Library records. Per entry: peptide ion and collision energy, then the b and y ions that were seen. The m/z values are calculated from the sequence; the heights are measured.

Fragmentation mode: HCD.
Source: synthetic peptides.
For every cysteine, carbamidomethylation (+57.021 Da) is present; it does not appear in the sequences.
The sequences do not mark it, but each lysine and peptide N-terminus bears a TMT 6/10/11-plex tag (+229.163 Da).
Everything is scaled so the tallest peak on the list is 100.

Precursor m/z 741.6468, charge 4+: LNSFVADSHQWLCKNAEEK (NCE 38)
343.254[12] b1
376.276[28] y1
457.297[7] b2
505.318[19] y2
544.329[22] b3
588.853[15] y6^2+
600.814[17] b9^2+
634.361[26] y3
663.352[9] y12^3+
664.843[52] b10^2+
668.868[60] y7^2+
691.398[45] b4
705.398[13] y4
715.715[6] b14^3+
725.410[66] y8^2+
757.883[8] b11^2+
758.396[9] y15^3+
790.466[25] b5
814.425[4] b12^2+
818.450[100] y9^2+
819.441[43] y5
820.423[6] b17^3+
861.503[12] b6
882.479[55] y10^2+
951.009[6] y11^2+
976.530[47] b7
994.525[5] y12^2+
1052.038[2] y13^2+
1063.562[29] b8
1087.557[6] y14^2+
1200.621[4] b9

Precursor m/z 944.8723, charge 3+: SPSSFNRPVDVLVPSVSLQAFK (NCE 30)
317.202[25] b1
376.276[29] y1
503.269[12] b7^2+
523.344[26] y2
594.381[25] y3
603.358[18] y9^2+
658.843[71] b10^2+
708.378[14] b11^2+
722.440[24] y4
764.920[42] b12^2+
814.454[100] b13^2+
835.524[6] y5
906.496[4] b15^2+
922.556[27] y6
956.031[13] b16^2+
999.547[19] b17^2+
1056.089[6] b18^2+
1108.656[8] y8
1120.118[14] b19^2+
1155.636[11] b20^2+
1205.709[69] y9
1229.171[5] b21^2+
1258.707[36] y21^2+
1304.778[7] y10
1316.680[6] b10
1417.862[5] y11
1516.930[21] y12
1627.901[25] b13

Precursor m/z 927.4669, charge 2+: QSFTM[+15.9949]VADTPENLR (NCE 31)
175.119[17] y1
358.229[25] b1
402.246[8] y3
445.261[8] b2
592.329[17] b3
628.341[17] y5
693.377[8] b4
729.389[100] y6
840.412[8] b5
915.453[17] y8
939.481[8] b6
1014.521[8] y9
1125.545[33] b8
1226.592[8] b9

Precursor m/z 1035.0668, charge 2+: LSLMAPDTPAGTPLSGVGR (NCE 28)
175.119[4] y1
232.140[3] y2
343.254[30] b1
430.286[17] b2
475.262[4] y5
543.370[33] b3
674.411[55] b4
685.399[14] y7
745.448[100] b5
786.447[4] y8
843.468[5] y9
957.528[68] b7
1011.558[24] y11
1058.575[18] b8
1112.606[70] y12
1227.633[3] y13
1324.686[67] y14
1384.734[7] b12
1395.723[24] y15
1526.763[13] y16
1726.879[7] y18

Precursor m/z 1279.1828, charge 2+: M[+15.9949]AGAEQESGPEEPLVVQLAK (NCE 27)
376.276[100] y1
377.206[37] b1
447.313[73] y2
448.243[28] b2
505.264[9] b3
560.397[51] y3
576.301[23] b4
688.456[92] y4
705.344[56] b5
787.524[81] y5
833.402[32] b6
886.592[24] y6
962.445[56] b7
999.676[4] y7
1049.477[39] b8
1091.084[11] y19^2+
1096.729[99] y8
1106.499[36] b9
1225.772[33] y9
1332.594[22] b11
1451.867[22] y11
1461.636[46] b12
1508.889[29] y12
1595.921[26] y13
1671.773[4] b14
1724.963[8] y14
1770.842[6] b15
1853.022[5] y15
1869.910[6] b16

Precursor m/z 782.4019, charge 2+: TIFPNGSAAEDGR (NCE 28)
175.119[8] y1
232.140[100] y2
331.218[35] b1
347.167[15] y3
444.302[42] b2
476.210[4] y4
560.755[3] y11^2+
591.370[56] b3
762.338[4] y8
802.466[7] b5
876.381[4] y9
946.520[5] b7
973.433[54] y10
1017.557[4] b8
1088.594[6] b9
1120.502[28] y11
1217.636[11] b10
1233.586[16] y12
1332.663[50] b11

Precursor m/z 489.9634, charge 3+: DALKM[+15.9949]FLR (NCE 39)
175.119[100] y1
288.203[5] y2
345.197[32] b1
416.234[21] b2
435.271[10] y3
443.792[95] b4^2+
517.309[25] b5^2+
529.318[10] b3
562.347[7] y7^2+
590.844[16] b6^2+
647.386[6] b7^2+

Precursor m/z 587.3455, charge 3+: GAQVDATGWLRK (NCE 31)
287.192[1] b1
358.229[2] b2
376.276[5] y1
486.287[4] b3
530.827[39] y7^2+
585.356[2] b4
588.340[100] y8^2+
637.875[1] y9^2+
692.880[2] b11^2+
700.383[25] b5
701.904[11] y10^2+
737.422[2] y11^2+
771.420[3] b6
872.468[2] b7
929.489[4] b8
1115.568[1] b9
1175.673[1] y8

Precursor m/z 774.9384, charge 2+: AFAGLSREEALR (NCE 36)
175.119[100] y1
288.203[4] y2
301.207[43] b1
359.240[34] y3
448.276[30] b2
466.779[5] b7^2+
488.283[29] y4
519.313[22] b3
531.301[4] b8^2+
551.304[3] y10^2+
576.334[21] b4
595.822[19] b9^2+
617.325[19] y5
624.838[7] y11^2+
631.341[15] b10^2+
687.883[28] b11^2+
689.418[28] b5
776.450[20] b6
860.458[5] y7
932.552[10] b7
1030.564[10] y9
1061.594[8] b8
1101.601[11] y10
1190.637[35] b9
1248.670[12] y11
1261.674[13] b10
1374.758[69] b11

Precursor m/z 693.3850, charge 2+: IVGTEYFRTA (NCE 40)
191.103[19] y2
343.254[100] b1
347.204[10] y3
442.323[33] b2
494.272[8] y4
499.344[21] b3
522.261[5] y9^2+
598.337[12] b8^2+
600.392[27] b4
648.861[3] b9^2+
657.336[29] y5
729.434[80] b5
786.378[4] y6
887.426[3] y7
892.498[32] b6
944.447[22] y8
1039.566[8] b7
1043.516[34] y9

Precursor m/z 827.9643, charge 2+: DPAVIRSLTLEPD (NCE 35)
134.045[5] y1
231.098[51] y2
345.197[100] b1
441.274[5] b6^2+
442.250[2] b2
484.790[3] b7^2+
513.287[5] b3
591.856[10] b9^2+
612.355[14] b4
648.398[11] b10^2+
712.919[74] b11^2+
725.440[9] b5
761.446[11] b12^2+
1043.573[4] y9
1081.657[9] b8
1142.642[3] y10
1182.704[2] b9
1310.731[67] y12
1424.831[8] b11